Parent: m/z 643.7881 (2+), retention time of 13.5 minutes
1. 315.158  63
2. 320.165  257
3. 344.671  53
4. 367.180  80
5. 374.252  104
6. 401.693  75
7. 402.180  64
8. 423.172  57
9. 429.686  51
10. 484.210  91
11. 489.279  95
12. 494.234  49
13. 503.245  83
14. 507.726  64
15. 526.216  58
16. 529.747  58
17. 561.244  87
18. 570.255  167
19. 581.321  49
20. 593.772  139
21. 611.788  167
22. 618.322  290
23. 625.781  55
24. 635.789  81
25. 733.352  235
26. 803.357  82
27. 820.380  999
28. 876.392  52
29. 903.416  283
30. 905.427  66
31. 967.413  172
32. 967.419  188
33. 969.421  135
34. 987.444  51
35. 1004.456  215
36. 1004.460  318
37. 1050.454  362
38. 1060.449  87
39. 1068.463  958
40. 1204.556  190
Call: FATM[Oxidation]SDEDKAR (firm)
Mods: oxidation on M4
Chemical formula: C52H83N15O21S
Precursor error: +0.6 ppm
Backbone bonds with an ion: 8 of 10
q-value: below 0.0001
Protein: Mannonate dehydratase (uxuA, Q8XEG9)
Observed mass: 1285.562 Da
Fragment matches: b3 (320.165); y6++ (367.180); y3 (374.252); y7-H2O++ (401.693); y7-NH3++ (402.180); y8++ (484.210); y4 (489.279); y10-H2O++ (561.244); y10++ (570.255); precursor-CH4SO++ (611.788); y5 (618.322); y6 (733.352); y7-NH3 (803.357); y7 (820.380); y8-CH4SO (903.416); y8 (967.413); y9-CH4SO (1004.460); y9-H2O (1050.454); y9 (1068.463)

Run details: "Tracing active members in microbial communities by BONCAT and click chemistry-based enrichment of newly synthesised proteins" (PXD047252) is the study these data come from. The study covers Saccharomyces cerevisiae and Escherichia coli str. K-12 substr. W3110. Experimental condition: extract: newly synthesised protein eluate (amino acid-blocked streptavidin beads). Cleavage enzyme: trypsin. Spectrometer: Bruker Daltonics timsTOF series.